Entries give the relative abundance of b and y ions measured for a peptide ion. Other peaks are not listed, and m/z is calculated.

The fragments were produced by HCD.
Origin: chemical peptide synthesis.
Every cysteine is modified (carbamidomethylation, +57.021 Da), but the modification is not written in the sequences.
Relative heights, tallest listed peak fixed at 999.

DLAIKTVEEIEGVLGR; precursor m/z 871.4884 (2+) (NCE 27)
175.119	40	y1
229.118	160	b2
232.140	90	y2
300.155	999	b3
345.224	120	y3
413.239	350	b4
444.293	20	y4
501.314	180	y5
541.334	50	b5
630.357	110	y6
642.382	170	b6
665.372	490	y12++
721.914	270	y13++
741.451	100	b7
743.441	100	y7
757.433	240	y14++
813.975	260	y15++
872.484	190	y8
999.536	40	b9
1001.526	280	y9
1100.595	210	y10
1112.620	30	b10
1201.642	509	y11
1241.662	40	b11
1329.737	190	y12
1397.752	10	b13
1442.821	10	y13

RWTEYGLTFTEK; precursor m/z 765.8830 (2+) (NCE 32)
147.113	699	y1
276.155	420	y2
377.203	559	y3
524.271	370	y4
573.278	240	b4
625.319	220	y5
736.341	300	b5
793.363	470	b6
906.447	999	b7
1007.495	909	b8
1154.563	509	b9
1255.611	410	b10
1384.653	390	b11

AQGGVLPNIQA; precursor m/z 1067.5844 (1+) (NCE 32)
200.103	90	b2
218.114	80	y2
257.124	10	b3
314.146	40	b4
331.198	140	y3
413.214	120	b5
445.241	30	y4
526.298	90	b6
542.293	999	y5
655.377	190	y6
737.394	60	b8
850.478	80	b9
868.489	20	y9
978.537	10	b10

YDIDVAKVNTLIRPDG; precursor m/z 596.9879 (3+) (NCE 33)
279.098	999	b2
288.119	180	y3
392.182	60	b3
444.220	350	y4
507.209	110	b4
556.825	370	y10++
557.304	599	y5
560.288	50	b10++
592.343	470	y11++
606.277	40	b5
641.878	320	y12++
670.388	260	y6
699.391	709	y13++
755.933	549	y14++
771.436	280	y7
813.446	450	y15++
885.479	859	y8
984.547	849	y9
1112.642	220	y10
1183.679	200	y11